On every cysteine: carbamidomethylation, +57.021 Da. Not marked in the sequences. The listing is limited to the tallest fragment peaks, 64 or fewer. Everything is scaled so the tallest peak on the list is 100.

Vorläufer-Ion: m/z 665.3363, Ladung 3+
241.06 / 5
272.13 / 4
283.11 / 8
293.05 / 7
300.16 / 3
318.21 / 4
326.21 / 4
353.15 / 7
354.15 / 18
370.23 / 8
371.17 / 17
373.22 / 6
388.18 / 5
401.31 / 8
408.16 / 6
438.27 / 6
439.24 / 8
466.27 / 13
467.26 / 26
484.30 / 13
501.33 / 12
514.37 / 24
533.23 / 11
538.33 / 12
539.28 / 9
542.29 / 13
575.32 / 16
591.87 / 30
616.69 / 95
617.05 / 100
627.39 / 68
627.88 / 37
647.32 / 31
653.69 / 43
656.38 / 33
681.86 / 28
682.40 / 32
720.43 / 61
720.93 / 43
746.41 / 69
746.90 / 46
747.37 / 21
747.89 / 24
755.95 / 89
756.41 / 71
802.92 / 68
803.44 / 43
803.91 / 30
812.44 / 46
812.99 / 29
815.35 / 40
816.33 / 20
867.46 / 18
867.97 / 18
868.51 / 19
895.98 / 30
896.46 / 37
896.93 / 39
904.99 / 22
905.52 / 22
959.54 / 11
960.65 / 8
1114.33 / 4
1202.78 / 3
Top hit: QGNALAWASSGGSGFRGSRK
Match confidence: 90%
Lower-ranked matches: none
Calculated mass: 1992.9878 Da; Share of listed intensity explained: 30%; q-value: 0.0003; Protein match: Small ribosomal subunit protein uS11 (rpsK, A0A1E7YR44); Position in protein: 41-60; Observed mass: 1992.987 Da; Order taken from the database: Q1-G2, S9-G17, S18-K20
Ion assignments:
* 272.13 = a3
* 283.11 = b3-NH3
* 300.16 = b3
* 353.15 = b4-H2O
* 354.15 = b4-NH3
* 371.17 = b4
* 373.22 = y3-NH3
* 466.27 = b5-H2O
* 467.26 = b5-NH3
* 484.30 = b5
* 538.33 = b6-NH3
* 591.87 = y12^2
* 627.39 = y13^2
* 720.43 = y14^2
* 755.95 = y15^2
* 802.92 = b17^2
* 812.44 = b8 or y16^2
* 904.99 = y18^2

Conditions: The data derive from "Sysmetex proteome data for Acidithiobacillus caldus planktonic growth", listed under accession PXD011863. The sample comes from Acidithiobacillus caldus. Conditions of this sample: material: planktonic cells. Cleavage enzyme: trypsin. Instrument: LTQ Orbitrap Elite. Fragment tolerance: 0.5 m/z.